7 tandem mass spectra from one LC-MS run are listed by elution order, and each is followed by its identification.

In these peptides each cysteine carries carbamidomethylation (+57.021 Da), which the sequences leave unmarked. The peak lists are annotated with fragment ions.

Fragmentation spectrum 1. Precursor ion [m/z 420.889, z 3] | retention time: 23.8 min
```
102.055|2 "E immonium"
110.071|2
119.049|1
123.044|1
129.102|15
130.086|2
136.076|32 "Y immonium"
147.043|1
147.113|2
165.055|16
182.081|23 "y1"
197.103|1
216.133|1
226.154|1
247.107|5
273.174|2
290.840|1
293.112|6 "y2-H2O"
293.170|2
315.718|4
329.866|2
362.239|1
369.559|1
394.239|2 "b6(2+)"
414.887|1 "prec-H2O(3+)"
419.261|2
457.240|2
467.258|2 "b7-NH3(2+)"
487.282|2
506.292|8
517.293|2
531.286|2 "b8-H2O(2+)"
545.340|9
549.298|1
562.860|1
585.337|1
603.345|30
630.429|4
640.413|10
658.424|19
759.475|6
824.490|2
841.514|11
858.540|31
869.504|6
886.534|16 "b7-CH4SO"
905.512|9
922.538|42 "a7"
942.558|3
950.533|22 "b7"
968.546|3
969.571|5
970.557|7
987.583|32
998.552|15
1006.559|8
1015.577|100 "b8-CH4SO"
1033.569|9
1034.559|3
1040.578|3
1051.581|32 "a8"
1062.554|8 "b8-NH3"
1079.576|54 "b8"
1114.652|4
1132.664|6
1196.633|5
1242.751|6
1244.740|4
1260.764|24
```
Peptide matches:
1. KRRKM(+15.99)AYEY (90%)
Mods: oxidation on M5
Elemental formula: C55H89N17O15S
Organism: Homo sapiens

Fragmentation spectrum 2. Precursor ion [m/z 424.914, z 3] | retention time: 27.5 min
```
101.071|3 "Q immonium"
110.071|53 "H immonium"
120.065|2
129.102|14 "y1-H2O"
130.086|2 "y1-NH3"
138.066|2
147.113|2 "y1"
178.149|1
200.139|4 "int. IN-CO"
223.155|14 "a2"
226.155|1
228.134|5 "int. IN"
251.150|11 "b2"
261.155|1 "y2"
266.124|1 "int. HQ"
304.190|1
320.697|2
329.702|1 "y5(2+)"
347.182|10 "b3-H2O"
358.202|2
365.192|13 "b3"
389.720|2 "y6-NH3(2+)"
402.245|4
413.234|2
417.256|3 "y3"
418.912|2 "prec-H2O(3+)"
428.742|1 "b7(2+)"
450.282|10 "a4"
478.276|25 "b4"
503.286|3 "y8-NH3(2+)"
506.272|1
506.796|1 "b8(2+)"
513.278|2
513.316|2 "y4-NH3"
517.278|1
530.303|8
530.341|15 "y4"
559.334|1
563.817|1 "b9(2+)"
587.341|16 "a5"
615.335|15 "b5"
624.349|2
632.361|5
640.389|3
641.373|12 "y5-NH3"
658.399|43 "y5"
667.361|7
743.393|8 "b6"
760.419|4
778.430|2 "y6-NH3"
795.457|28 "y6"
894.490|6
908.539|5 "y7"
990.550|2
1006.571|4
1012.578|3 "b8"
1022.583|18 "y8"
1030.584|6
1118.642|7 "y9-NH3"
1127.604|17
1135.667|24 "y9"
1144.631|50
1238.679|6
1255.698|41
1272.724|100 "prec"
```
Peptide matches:
1. HINIHQLRNK (99%)
Mods: none
Elemental formula: C55H93N21O14
Organism: Homo sapiens

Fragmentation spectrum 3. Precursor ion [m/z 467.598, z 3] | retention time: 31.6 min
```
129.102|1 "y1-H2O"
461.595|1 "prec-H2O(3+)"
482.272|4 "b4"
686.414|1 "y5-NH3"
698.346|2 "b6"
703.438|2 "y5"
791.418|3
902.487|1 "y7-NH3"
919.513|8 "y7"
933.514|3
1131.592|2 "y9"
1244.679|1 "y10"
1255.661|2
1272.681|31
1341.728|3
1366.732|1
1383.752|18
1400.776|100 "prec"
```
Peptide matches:
1. RLPDSELMRRK (90%)
Mods: none
Elemental formula: C58H105N21O17S
Organism: Homo sapiens

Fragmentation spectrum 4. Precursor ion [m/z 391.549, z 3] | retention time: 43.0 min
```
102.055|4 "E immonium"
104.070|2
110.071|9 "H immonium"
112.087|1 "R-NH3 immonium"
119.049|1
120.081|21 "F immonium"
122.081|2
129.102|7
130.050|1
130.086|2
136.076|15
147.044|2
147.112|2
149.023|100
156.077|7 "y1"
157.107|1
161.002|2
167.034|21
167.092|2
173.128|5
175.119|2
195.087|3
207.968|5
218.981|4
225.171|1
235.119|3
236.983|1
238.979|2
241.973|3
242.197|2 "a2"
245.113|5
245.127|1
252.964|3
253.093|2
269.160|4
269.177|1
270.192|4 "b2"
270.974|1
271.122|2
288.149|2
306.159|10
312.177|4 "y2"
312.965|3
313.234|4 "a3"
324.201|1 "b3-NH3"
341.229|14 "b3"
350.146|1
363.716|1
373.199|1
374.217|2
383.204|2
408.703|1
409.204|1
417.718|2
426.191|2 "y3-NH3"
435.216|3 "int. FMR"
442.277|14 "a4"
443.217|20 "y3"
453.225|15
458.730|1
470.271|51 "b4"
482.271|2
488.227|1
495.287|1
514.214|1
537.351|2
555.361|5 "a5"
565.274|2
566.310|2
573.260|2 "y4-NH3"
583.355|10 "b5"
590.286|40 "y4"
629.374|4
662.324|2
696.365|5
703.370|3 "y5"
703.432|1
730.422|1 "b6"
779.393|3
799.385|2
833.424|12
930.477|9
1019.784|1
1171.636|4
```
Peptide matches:
1. RIAEIFMRH (99%)
Mods: none
Elemental formula: C52H85N17O12S
Organism: Homo sapiens

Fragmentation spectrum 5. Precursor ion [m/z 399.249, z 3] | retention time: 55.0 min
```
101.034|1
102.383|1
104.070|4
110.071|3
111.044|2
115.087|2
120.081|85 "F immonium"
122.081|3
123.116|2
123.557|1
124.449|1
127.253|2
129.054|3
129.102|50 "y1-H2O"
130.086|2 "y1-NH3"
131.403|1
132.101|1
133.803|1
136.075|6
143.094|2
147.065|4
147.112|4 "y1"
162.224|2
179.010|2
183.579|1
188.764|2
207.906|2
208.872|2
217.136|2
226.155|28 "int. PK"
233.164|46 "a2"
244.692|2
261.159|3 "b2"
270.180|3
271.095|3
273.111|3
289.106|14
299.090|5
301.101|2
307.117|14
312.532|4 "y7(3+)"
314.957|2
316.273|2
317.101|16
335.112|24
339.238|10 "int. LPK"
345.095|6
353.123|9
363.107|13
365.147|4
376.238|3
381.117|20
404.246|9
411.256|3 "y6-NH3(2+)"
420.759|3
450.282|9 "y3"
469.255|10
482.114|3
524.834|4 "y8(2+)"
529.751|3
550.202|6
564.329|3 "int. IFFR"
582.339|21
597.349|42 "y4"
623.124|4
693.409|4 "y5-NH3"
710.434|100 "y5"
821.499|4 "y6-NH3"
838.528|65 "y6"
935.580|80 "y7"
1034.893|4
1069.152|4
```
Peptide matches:
1. FLPKIFFRK (99%)
Mods: none
Elemental formula: C62H94N14O10
Organism: Homo sapiens

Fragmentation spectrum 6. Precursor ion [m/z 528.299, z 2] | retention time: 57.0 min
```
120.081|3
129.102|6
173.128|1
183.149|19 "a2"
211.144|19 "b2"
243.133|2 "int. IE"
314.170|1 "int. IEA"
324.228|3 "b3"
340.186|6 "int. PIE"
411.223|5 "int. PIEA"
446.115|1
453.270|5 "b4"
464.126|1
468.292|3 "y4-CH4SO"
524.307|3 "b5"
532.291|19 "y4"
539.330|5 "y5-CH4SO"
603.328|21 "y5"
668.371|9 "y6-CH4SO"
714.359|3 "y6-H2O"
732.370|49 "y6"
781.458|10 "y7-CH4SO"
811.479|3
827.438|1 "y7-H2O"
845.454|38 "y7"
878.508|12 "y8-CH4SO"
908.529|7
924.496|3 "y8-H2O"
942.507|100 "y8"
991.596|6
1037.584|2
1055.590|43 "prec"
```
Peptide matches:
1. LPIEAPIRM(+15.99) (99%)
Mods: oxidation on M9
Elemental formula: C47H82N12O13S
Organism: Homo sapiens

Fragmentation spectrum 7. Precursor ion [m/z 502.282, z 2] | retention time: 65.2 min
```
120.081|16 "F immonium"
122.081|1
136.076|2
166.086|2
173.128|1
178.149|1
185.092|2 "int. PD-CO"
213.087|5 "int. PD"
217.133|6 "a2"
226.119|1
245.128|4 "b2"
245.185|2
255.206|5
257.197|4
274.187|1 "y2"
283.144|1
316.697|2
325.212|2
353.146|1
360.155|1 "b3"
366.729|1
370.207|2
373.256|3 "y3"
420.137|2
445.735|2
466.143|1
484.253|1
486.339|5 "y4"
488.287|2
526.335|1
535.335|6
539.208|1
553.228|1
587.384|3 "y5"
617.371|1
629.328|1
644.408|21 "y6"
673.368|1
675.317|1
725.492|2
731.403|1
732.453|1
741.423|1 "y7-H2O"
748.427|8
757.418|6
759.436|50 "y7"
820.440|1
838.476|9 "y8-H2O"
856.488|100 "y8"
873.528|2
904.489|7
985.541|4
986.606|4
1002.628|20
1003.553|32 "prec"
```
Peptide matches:
1. FPDGTIVRV (99%)
Mods: none
Elemental formula: C46H74N12O13
Organism: Homo sapiens

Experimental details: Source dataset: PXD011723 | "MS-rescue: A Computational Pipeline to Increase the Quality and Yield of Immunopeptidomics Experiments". Organism: Homo sapiens. Immunopeptidomics of the Jurkat T-cell leukemia line, in which HLA class I peptides were isolated after cell lysis with different detergents at concentrations above or below their critical micelle concentration. The data serve to test a computational pipeline that refines peptide-spectrum assignment using the HLA allele binding specificities of the cell line. The sample: strain: Jurkat; material: cells; health: T-cell acute lymphoblastic leukemia; treatment: lysis with Triton X-100; dose: 0.113% (w/v); detergent concentration: high relative to critical micelle concentration; extract: HLA class I immunoprecipitation (W6/32); fraction: pooled odd fractions. Note that the peptides were measured with no protease digestion. For these measurements the instrument was Orbitrap Fusion Lumos.